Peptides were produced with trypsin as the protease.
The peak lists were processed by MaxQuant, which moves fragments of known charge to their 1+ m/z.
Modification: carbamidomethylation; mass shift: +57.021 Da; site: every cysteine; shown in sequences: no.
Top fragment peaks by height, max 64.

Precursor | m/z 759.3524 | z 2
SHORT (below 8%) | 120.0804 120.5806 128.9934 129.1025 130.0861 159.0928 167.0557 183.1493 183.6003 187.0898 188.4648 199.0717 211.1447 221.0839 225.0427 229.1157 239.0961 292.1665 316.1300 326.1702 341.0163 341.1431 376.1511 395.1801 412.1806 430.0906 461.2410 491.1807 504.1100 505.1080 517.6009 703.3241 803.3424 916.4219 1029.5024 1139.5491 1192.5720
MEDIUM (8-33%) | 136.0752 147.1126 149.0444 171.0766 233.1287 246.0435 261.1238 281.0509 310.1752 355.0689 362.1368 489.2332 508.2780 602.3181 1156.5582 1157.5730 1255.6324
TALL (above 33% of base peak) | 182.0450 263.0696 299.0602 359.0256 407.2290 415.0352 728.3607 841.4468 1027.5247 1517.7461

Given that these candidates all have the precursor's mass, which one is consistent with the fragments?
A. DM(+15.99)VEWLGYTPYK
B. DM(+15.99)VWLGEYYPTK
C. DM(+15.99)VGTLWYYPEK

DM(+15.99)VEWLGYTPYK, option A.

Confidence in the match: 99%
Identified fragments: y1-H2O+ 129.1025, y1-NH3+ 130.0861, imm(Y) 136.0752, y1+ 147.1126, imm(W) 159.0928, b2-CH4SO+ 199.0717, internal-PY-CO 233.1287, internal-PY 261.1238, b2+ 263.0696, y2-H2O+ 292.1665, y2+ 310.1752, internal-EW 316.1300, b3+ 362.1368, internal-M(+15.99)VE 376.1511, y3+ 407.2290, b4+ 491.1807, y4+ 508.2780, y6+ 728.3607, y7+ 841.4468, y8+ 1027.5247, y9-NH3+ 1139.5491, y9+ 1156.5582, y10+ 1255.6324